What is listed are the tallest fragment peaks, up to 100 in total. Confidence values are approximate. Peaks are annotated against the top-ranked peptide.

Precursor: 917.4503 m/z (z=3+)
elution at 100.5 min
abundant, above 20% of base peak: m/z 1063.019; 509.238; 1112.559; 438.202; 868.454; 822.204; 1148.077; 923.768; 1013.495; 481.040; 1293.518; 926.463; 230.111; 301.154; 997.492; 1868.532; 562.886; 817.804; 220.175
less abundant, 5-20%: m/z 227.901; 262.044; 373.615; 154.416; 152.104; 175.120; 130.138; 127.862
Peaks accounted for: 175.120 = y1+ +R; 868.454 = y7+; 997.492 = y8+ +E; 1013.495 = y16++; 1063.019 = y17++ +V; 1112.559 = y18++ +V; 1148.077 = y19++ +A; 438.202 = b4-H2O+; 509.238 = b5-H2O+; 301.154 = int. TQA
Top hit: EPTQAVVEEQVLDK[+58.0055]EEPLPEEQR
Probability: 0.35
Could also be: -

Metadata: This sample is of Homo sapiens origin. Sample details: material: immortalized podocytes, streptavidin pulldown; treatment: BioID bait Rac1; genotype: nucleotide-free mutant. The protease here was trypsin. Data were collected on Orbitrap Fusion.